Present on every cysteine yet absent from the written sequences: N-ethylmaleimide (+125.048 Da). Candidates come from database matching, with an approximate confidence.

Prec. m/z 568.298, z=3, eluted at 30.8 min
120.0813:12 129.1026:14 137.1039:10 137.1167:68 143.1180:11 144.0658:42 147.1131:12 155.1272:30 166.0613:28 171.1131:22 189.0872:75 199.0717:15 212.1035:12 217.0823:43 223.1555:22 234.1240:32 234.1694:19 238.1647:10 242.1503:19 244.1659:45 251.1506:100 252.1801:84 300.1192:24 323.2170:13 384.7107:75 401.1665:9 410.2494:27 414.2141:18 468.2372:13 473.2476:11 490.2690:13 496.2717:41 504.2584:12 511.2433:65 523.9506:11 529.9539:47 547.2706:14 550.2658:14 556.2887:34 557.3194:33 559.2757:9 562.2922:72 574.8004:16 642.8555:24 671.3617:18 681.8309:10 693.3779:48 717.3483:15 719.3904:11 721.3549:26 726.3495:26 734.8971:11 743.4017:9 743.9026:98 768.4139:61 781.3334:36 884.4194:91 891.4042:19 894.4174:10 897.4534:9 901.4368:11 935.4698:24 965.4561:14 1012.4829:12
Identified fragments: y1 (155.1272), y2 (252.1801), y3 (323.2170), y4 (410.2494), y5 (557.3194), y6 (671.3617), y7 (768.4139), y7++ (384.7107), y8 (897.4534), y9 (1012.4829), y10++ (574.8004), y11++ (642.8555), y12++ (693.3779), y13++ (743.9026), y13+++ (496.2717), y14+++ (529.9539), b2 (217.0823), b8 (935.4698), b8++ (468.2372), b13++ (726.3495), y1-H2O (137.1167), y2-H2O (234.1694), y13-H2O++ (734.8971), b2-H2O (199.0717), b3-H2O (300.1192), b4-H2O (401.1665), b12-H2O++ (681.8309), b13-H2O++ (717.3483), a2 (189.0872), p-H2O+++ (562.2922), int. PN (212.1035), int. TK(+8) (238.1647), imm. F (120.0813)
Match: DTTTK(+8)K(+8)DEPNFSAPK(+8)
P(correct): 0.99
Mods: a heavy SILAC label on K5, a heavy SILAC label on K6 and a heavy SILAC label on K15
Elemental formula: C54[13C]18H115N13[15N]6O27
Explained intensity: 58%
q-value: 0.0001
Protein's organism: Drosophila melanogaster
Precursor neutral mass: 1701.872 Da
Residues the ladder does not order: none

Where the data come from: Organism of origin: Drosophila melanogaster. The study asks how the E3 ubiquitin ligase Hakai contributes to the m6A mRNA methyltransferase complex in Drosophila S2R+ cells. Proteome analyses compared Hakai-depleted cells with lacZ dsRNA control cells using SILAC forward and reverse label swaps, and label-free proteomes were acquired for control knockdowns. Experimental condition: strain: S2R+; material: cells; silac mix: Hakai knockdown (heavy) vs lacZ control knockdown (light), forward. enzyme=trypsin. Instrument and fragmentation method: Q Exactive Plus, HCD.